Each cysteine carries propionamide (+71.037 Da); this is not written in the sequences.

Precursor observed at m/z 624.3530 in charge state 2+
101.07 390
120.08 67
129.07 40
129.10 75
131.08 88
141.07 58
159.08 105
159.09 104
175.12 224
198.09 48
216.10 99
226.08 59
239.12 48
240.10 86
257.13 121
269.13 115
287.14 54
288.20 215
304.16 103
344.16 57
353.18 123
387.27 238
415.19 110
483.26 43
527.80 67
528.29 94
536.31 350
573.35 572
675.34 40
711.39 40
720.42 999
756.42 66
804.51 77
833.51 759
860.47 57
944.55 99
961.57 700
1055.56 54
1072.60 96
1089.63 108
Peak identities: imm(Q) 101.07; imm(F) 120.08; a2 131.08; b2-H2O 141.07; imm(W) 159.09; y1 175.12; internal SQ-H2O 198.09; internal SQ 216.10; internal QQ 257.13; b3-H2O 269.13; b3 287.14; y2 288.20; internal SQQ 344.16; y3 387.27; b4 415.19; y4 573.35; y5 720.42; y6 833.51; y7-NH3 944.55; y7 961.57; y8-NH3 1072.60; y8 1089.63
Match: ASQQLFWVLR
Confidence in the match: 99%
Competing matches: none in contention
Mods: none | Monoisotopic mass: 1246.6822 Da | Precursor mass error: +7.4 ppm | Cleavages seen: 8 of 9 | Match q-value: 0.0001 | Protein match: 5'-methylthioadenosine phosphorylase (SAMN02745219_00938, A0A1M6DJF8) | Location: 79-88 | Observed mass: 1246.691 Da

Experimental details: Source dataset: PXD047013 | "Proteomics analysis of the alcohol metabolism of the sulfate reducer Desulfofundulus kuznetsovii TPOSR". The sample material stems from Desulfofundulus sp. TPOSR. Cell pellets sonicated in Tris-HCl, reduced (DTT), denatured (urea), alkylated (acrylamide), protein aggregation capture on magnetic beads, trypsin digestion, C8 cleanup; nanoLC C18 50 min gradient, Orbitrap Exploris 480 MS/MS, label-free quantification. Sample details: strain: TPOSR (DSM 110707); genome: GCF_011393055.1; material: cells; treatment: lactate (20 mM) as electron donor; time: mid-exponential phase. The peptides come from proteins digested with trypsin. Data were collected with HCD fragmentation on Orbitrap Exploris 480.